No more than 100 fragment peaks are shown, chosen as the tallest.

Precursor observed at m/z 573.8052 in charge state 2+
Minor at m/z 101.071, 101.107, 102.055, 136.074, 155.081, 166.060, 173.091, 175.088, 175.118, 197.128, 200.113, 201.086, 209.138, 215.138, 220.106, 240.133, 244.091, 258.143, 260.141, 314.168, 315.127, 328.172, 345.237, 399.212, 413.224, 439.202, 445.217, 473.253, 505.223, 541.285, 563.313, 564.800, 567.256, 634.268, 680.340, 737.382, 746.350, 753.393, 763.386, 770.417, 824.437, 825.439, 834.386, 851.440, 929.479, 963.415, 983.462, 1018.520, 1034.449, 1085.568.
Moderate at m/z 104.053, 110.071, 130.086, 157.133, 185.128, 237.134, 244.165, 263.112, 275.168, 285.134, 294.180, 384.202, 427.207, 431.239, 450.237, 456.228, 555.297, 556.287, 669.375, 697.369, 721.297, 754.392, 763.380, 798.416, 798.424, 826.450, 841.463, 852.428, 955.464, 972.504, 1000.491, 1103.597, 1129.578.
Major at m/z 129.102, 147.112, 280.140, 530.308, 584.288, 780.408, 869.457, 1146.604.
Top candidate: [Carbamyl]-RQQQLTAMK (prob. 85%)
Modifications: carbamylation on the N-terminus; Formula: C46H83N17O15S; Intensity explained: 50%; Cleavages seen: 8 of 8; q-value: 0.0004
Explained peaks:
- y1 +K, 147.112
- y4 +TAM, 450.237
- y5 +L, 563.313
- b1 +[Carbamyl]-R, 200.113
- b2 +Q, 328.172
- b3 +Q, 456.228
- b4 +Q, 584.288
- b5 +L, 697.369
- b6 +T, 798.424
- b7 +A, 869.457
- b8 +M, 1000.491
- y1-H2O, 129.102
- y1-NH3, 130.086
- y2-H2O, 260.141
- y8-H2O, 929.479
- b3-NH3, 439.202
- b4-NH3, 567.256
- b5-NH3, 680.340
- b6-H2O, 780.408
- b7-H2O, 851.440
- b7-NH3, 852.428
- b8-NH3, 983.462
- a5, 669.375
- a7, 841.463
- a8, 972.504
- precursor-H2O++, 564.800
- precursor, 1146.604
- immonium Q, 101.071
- immonium K, 101.107
- immonium M, 104.053

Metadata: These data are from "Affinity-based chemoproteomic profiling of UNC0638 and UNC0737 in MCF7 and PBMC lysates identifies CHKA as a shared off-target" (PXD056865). The analysed material came from Homo sapiens. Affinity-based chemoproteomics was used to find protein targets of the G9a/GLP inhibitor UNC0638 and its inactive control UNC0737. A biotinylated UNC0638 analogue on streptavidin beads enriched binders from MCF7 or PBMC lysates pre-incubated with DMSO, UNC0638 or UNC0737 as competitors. Sample conditions: strain: peripheral blood mononuclear cells; material: whole cell lysate; extract: affinity pull-down on immobilised UNC0965 (biotinylated UNC0638). The protease here was trypsin. Analysis was carried out on Q Exactive. Multiply charged fragments may be listed at their singly charged m/z, since the data were charge-deconvoluted.